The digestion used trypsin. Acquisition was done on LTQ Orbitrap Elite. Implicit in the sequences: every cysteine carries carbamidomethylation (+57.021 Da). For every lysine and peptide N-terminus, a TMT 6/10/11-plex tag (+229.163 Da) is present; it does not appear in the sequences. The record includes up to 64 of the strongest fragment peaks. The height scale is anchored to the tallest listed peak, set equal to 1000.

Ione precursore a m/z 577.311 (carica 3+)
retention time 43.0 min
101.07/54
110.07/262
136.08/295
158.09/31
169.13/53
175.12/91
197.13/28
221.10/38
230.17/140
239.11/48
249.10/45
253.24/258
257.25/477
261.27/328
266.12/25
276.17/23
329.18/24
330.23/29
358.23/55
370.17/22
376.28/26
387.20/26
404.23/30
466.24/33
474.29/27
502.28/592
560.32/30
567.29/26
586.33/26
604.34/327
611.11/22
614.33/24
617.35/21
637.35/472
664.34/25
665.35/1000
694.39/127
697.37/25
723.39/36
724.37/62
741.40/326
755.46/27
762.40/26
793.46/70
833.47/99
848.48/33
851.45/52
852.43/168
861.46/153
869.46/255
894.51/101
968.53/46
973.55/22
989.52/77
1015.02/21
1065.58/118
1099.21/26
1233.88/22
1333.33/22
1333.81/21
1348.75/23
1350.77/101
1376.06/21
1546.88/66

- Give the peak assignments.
  y1 at 175.12, y2 at 276.17, y3 at 404.23, y5 at 604.34, y6 at 741.40, y7 at 869.46, y8 at 968.53, y9 at 1065.58, b1 at 358.23, b3 at 502.28, b4 at 665.35, b5 at 762.40, b6 at 861.46, b7 at 989.52, y1-NH3 at 158.09, y3-NH3 at 387.20, y5-H2O at 586.33, y6-H2O at 723.39, y6-NH3 at 724.37, y7-H2O at 851.45, y7-NH3 at 852.43, a1 at 330.23, a3 at 474.29, a4 at 637.35, a6 at 833.47, internal PV-CO at 169.13, internal PV at 197.13, internal HT-H2O at 221.10, internal HT at 239.11, internal QH at 266.12, internal TVQ at 329.18, internal VQHT at 466.24, imm Q at 101.07, imm H at 110.07, imm Y at 136.08, intact tag at 230.17

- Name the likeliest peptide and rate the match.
  1. QSGYPVQHTVQTR, probability 0.99

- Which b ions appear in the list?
  b1, b3, b4, b5, b6 and b7.

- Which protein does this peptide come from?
  Uncharacterized protein (MGAL_10B060904, A0A8B6ECQ5), residues 340 to 352.